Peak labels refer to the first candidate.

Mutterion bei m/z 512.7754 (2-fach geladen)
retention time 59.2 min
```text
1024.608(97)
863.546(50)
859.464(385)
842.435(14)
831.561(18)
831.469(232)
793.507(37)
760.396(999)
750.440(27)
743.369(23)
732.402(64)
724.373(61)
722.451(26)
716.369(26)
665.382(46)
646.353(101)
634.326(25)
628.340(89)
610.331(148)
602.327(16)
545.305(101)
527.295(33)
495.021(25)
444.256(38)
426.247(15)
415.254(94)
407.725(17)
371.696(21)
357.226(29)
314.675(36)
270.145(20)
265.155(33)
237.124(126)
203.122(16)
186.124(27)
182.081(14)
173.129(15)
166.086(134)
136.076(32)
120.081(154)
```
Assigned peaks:
m/z 166.09: y1
m/z 265.16: y2
m/z 357.23: b3
m/z 444.26: b4
m/z 545.31: b5
m/z 646.35: b6
m/z 760.40: b7
m/z 859.46: b8
m/z 426.25: b4-H2O
m/z 527.30: b5-H2O
m/z 628.34: b6-H2O
m/z 314.68: b6-H2O^2
m/z 743.37: b7-NH3
m/z 371.70: b7-H2O^2
m/z 842.44: b8-NH3
m/z 732.40: a7
m/z 831.47: a8
m/z 120.08: imm. F
Best candidate: RSLSTTNVF - 0.99
Modifications: none
Precursor mass error: +1.3 ppm
Explained intensity: 72%
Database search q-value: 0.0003
Protein match: DNA damage-binding protein 1 (DDB1, Q16531)
Residues: 642-650
Observed mass: 1023.536 Da
Stretches of unproven order: R1-L3

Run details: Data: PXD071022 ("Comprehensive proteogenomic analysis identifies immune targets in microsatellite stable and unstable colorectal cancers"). Taxonomy: Homo sapiens. Sample conditions: material: primary tumor tissue (colon); clinical group: colorectal adenocarcinoma; extract: HLA class I peptides (W6/32 immunoprecipitation). No protease was added before measurement. Acquisition instrument: Orbitrap Ascend.